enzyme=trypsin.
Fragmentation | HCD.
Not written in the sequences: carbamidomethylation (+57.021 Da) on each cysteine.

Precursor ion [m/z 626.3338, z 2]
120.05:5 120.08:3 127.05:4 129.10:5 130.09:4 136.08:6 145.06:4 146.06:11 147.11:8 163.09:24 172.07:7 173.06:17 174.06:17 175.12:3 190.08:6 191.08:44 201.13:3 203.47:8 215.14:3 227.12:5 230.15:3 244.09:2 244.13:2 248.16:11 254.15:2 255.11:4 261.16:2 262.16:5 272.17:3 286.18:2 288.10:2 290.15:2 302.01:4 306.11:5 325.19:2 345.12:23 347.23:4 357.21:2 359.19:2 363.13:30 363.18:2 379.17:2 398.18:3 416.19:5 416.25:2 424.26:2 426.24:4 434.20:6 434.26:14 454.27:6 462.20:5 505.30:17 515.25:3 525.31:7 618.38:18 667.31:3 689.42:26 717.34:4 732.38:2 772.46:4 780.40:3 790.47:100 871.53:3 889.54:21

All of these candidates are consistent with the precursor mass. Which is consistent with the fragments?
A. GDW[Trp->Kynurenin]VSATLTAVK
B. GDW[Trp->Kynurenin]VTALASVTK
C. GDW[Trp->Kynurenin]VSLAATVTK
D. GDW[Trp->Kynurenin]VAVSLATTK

Answer: B
b and y ions matched in the spectrum: 6 for A, 12 for B, 8 for C and 7 for D.

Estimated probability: 90%
Fragment matches: y8 at 790.47, b3 at 363.13, y7 at 689.42, b3-H2O at 345.12, y9 at 889.54, y6 at 618.38, y5 at 505.30, b2 at 173.06, y4 at 434.26, y2 at 248.16, y1 at 147.11, a4 at 434.20, int(W[Trp->Kynurenin]V-CO) at 262.16, y1-H2O at 129.10, int(DW[Trp->Kynurenin]) at 306.11, b4 at 462.20, y1-NH3 at 130.09, y3 at 347.23, y8-H2O at 772.46, a2 at 145.06, int(VT) at 201.13, y9-H2O at 871.53, y2-H2O at 230.15, int(TALA) at 357.21, y4-H2O at 416.25, int(ASVT) at 359.19, int(TAL) at 286.18, int(W[Trp->Kynurenin]V) at 290.15